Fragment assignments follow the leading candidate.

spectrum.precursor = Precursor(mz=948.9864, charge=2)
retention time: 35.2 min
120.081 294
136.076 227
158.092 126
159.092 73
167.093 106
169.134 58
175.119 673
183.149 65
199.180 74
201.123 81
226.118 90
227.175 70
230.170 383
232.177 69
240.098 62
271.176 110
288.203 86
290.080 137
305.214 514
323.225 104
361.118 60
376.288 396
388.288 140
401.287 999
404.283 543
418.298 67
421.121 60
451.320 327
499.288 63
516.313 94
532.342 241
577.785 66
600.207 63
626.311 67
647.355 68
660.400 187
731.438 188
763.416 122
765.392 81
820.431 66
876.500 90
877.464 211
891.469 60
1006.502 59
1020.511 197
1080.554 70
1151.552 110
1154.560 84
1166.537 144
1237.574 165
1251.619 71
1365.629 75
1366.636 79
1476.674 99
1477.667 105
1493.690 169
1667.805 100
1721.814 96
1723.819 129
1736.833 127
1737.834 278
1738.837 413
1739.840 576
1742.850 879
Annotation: [(401.287, "y3"), (175.119, "y1"), (404.283, "b1"), (305.214, "tag ion"), (376.288, "a1"), (532.342, "b2"), (877.464, "y7"), (1020.511, "b6"), (731.438, "b4"), (660.400, "b3"), (1493.690, "y12"), (1237.574, "y10"), (1166.537, "y9"), (290.080, "int. C(cam)E"), (158.092, "y1-NH3"), (271.176, "y2-NH3"), (1151.552, "b7"), (1477.667, "y12-NH3 iso1"), (1476.674, "y12-NH3"), (516.313, "y4"), (288.203, "y2"), (1366.636, "y11 iso1"), (1365.629, "y11"), (199.180, "int. IL-CO"), (227.175, "int. IL"), (647.355, "y5"), (499.288, "y4-NH3"), (421.121, "int. C(cam)EM"), (891.469, "b5"), (361.118, "int. AC(cam)E"), (1006.502, "y8")]
Proposed peptide: (tmtpro)-VQQAC(cam)EMVMDILR, high
Modified residues: a TMTpro tag on the N-terminus and carbamidomethylation on C5
Monoisotopic mass: 1895.9592 Da
Error: -0.5 ppm
Explained intensity: 53%
Cleavages seen: 12 of 12
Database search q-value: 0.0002
Protein's organism: Mus musculus
Residues whose order the peaks leave open: none

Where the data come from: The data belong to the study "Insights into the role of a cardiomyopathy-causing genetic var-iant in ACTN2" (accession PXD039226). Sample from Mus musculus. E15.5 ventricular samples prepared and TMTpro 16-plex labelled with the EasyPep mini MS sample prep kit; LC-MS/MS on a Q Exactive HF; Proteome Discoverer 2.2 search against UniProt at 5% FDR. The sample: strain: C57BL/6J; material: embryonic heart ventricle; time: embryonic day 15.5; multiplexed genotypes: wild type and homozygous Actn2 p.Met228Thr (6 each). Enzyme used for proteolysis: trypsin. Measurements were performed with Q Exactive HF as the instrument.